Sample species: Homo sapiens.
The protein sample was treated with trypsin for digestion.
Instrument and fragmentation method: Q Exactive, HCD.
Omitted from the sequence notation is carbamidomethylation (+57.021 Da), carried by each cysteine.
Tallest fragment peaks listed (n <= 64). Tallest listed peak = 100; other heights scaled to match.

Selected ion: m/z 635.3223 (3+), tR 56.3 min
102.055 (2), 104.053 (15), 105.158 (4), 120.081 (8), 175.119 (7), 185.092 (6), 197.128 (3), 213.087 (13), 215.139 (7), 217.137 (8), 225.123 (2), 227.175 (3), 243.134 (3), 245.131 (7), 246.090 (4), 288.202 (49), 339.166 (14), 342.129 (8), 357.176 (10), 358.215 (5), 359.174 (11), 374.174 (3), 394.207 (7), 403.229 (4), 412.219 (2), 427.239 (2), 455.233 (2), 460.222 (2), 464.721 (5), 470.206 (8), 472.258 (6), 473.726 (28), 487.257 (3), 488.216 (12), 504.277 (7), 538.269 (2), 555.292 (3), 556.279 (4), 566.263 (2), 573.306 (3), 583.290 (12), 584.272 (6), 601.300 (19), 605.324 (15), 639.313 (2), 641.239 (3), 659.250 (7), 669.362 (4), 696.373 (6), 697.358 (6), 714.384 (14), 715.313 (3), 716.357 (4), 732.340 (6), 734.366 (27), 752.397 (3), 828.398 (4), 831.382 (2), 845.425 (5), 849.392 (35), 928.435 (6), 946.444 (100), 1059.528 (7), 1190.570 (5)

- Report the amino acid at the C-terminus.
  It is arginine (R).

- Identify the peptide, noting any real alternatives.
  ELNMIIMLPDETTDLR - 99%

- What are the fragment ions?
  a1	102.06
immonium M	104.05
y1	175.12
internal-PD-28	185.09
internal-PD	213.09
a2	215.14
internal-MI-28	217.14
b2-18	225.12
internal-II	227.18
b2	243.13
internal-MI	245.13
internal-NM	246.09
y2	288.20
b3-18	339.17
internal-PDE	342.13
b3	357.18
internal-MII	358.22
y6-17(2+)	359.17
y3	403.23
a4	460.22
y8-18(2+)	464.72
b4-18	470.21
internal-LNMI	472.26
y8(2+)	473.73
b4	488.22
y4	504.28
a5	573.31
b5-18	583.29
b5-17	584.27
b5	601.30
y5	605.32
internal-PDETTD	659.25
b6-18	696.37
b6-17	697.36
b6	714.38
y6-18	716.36
y6	734.37
b7-17	828.40
y7-18	831.38
b7	845.43
y7	849.39
y8-18	928.44
y8	946.44
y9	1059.53
y10	1190.57